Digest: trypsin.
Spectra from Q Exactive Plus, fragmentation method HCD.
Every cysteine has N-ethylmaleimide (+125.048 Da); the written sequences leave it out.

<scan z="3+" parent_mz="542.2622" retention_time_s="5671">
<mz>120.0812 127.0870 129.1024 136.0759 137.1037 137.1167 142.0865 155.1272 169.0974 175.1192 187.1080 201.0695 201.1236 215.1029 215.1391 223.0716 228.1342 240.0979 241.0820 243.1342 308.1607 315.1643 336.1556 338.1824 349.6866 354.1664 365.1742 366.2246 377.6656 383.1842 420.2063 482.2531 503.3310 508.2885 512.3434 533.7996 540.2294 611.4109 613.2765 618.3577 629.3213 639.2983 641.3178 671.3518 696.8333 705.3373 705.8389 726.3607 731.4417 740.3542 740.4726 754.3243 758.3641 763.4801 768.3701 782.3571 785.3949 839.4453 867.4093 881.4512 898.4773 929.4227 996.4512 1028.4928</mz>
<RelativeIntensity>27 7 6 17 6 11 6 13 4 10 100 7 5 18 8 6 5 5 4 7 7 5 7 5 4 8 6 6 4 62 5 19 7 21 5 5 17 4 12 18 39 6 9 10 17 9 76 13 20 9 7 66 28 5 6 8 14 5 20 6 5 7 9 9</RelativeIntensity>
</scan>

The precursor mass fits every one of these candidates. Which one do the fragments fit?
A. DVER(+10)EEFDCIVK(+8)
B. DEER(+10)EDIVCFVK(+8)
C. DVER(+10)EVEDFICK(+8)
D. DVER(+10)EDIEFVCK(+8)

Option D, DVER(+10)EDIEFVCK(+8). Count the b and y ions that match: 5 for A, 5 for B, 8 for C and 14 for D.

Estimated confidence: 99%
Labelled peaks:
120.08,imm(F)
137.12,y1-18
155.13,y1
187.11,a2
215.10,b2
215.14,int IE-28
243.13,int IE
315.16,y4^2+
365.17,y2-18
377.67,b6^2+
383.18,y2
482.25,y3
540.23,int ER(+10)ED
629.32,y4
639.30,b5
641.32,y9^2+
696.83,y10-18^2+
705.84,y10^2+
740.35,y5-18
754.32,b6
758.36,y5
867.41,b7
996.45,b8